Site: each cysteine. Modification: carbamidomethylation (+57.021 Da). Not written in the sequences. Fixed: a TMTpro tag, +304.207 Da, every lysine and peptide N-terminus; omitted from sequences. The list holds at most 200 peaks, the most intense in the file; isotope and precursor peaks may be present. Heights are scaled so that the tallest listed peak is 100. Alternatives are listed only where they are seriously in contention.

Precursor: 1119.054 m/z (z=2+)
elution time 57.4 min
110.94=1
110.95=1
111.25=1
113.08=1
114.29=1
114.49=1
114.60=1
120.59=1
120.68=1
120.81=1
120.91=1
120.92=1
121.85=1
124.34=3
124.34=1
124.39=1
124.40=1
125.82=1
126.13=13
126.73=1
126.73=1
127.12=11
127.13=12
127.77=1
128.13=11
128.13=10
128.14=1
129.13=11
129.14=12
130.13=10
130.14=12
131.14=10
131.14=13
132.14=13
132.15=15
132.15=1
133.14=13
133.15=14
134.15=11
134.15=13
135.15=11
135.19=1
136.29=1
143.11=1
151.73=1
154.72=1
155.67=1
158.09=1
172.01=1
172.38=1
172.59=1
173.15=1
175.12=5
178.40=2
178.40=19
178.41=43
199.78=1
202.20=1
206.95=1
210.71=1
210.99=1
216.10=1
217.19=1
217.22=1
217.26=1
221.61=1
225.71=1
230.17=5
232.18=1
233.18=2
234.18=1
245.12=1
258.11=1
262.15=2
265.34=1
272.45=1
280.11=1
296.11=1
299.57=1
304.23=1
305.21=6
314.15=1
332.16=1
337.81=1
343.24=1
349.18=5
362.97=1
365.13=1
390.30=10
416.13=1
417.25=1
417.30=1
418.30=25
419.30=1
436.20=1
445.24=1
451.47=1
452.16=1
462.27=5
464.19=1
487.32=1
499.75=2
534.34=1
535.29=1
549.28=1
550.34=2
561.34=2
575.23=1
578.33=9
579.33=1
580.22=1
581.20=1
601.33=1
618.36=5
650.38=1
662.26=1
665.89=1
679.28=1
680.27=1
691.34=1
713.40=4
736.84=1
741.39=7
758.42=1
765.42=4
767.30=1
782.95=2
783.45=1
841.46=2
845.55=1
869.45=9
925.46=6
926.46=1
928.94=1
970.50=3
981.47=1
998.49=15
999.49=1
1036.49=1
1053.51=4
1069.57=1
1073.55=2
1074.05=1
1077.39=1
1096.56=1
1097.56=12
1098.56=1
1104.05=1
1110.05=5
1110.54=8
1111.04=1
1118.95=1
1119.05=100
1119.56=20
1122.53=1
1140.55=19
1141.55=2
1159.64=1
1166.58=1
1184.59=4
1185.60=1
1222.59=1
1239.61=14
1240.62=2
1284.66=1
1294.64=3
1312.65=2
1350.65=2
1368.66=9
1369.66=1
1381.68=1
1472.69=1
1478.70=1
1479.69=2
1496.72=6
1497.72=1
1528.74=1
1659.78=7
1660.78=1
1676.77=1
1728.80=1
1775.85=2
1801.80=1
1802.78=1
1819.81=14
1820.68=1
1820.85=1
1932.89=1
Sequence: ICYQEVSQCFGVLSSR
Assignment confidence: very strong
Runners-up: none
Modified residues: only the fixed ones | Molecular formula: C90[13C]7H154N24[15N]2O30S2 | Theoretical neutral mass: 2236.0941 Da | Explained intensity: 82% | Cleavages seen: 15 of 15 | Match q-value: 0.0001 | Species: Homo sapiens | Precursor neutral mass: 2236.093 Da | Order not fixed by the main ion series: none
Annotation:
- precursor++, 1119.05
- b1+, 418.30
- precursor++ 13C, 1119.56
- y10+, 1140.55
- tag reporter, 132.15
- b5+, 998.49
- tag reporter, 133.15
- y11+, 1239.61
- y15+, 1819.81
- tag reporter, 131.14
- tag reporter, 133.14
- tag reporter, 134.15
- tag reporter, 126.13
- tag reporter, 132.14
- tag reporter, 127.13
- tag reporter, 130.14
- b6+, 1097.56
- tag reporter, 129.14
- tag reporter, 134.15
- tag reporter, 129.13
- tag reporter, 127.12
- tag reporter, 128.13
- tag reporter, 135.15
- tag reporter, 130.13
- tag reporter, 131.14
- a1+, 390.30
- tag reporter, 128.13
- b4+, 869.45
- b2+, 578.33
- y12+, 1368.66
- precursor-NH3++, 1110.54
- b3+, 741.39
- y14+, 1659.78
- y13+, 1496.72
- tag ion, 305.21
- y8+, 925.46
- y4+, 462.27
- y3+, 349.18
- y6+, 618.36
- y1+, 175.12
- precursor-H2O++, 1110.05
- b7+, 1184.59
- y9+, 1053.51
- a3+, 713.40
- y7+, 765.42
- a5+, 970.50
- b8-H2O+, 1294.64
- y10+ 13C, 1141.55
- b8+, 1312.65
- y2+, 262.15
- y13-NH3+, 1479.69
- a2+, 550.34
- a4+, 841.46
- y11+ 13C, 1240.62
- y12-H2O+, 1350.65
- y5+, 561.34
- b12+, 1775.85
- b7-H2O+, 1166.58
- y3-NH3+, 332.16
- y15-NH3+, 1802.78
- y14+ 13C, 1660.78
- CFGV internal, 464.19
- y12+ 13C, 1369.66
- b9+, 1472.69
- b11+, 1676.77
- a6+, 1069.57
- CFG internal, 365.13
- CYQ internal, 452.16
- CYQE internal, 581.20
- b5+ 13C, 999.49
- y15-H2O+, 1801.80
- y9-NH3+, 1036.49
- precursor-NH3++ 13C, 1111.04
- y1-NH3+, 158.09
- y13-H2O+, 1478.70
- b1+ 13C, 419.30
- y4-NH3+, 445.24
- y10-H2O+, 1122.53
- y11-NH3+, 1222.59
- b2+ 13C, 579.33
- y2-NH3+, 245.12
- y6-NH3+, 601.33
- y8+ 13C, 926.46
- b7+ 13C, 1185.60
- b5-NH3+, 981.47
- a8+, 1284.66
- y13+ 13C, 1497.72
- b6+ 13C, 1098.56
- FGVL internal, 417.25
- QE internal, 258.11
- SQ internal, 216.10
- tag reporter, 132.15
- tag reporter, 128.14

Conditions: The sample originates from Homo sapiens. Digested with trypsin. Instrument: Orbitrap Fusion Lumos (fragmentation by HCD).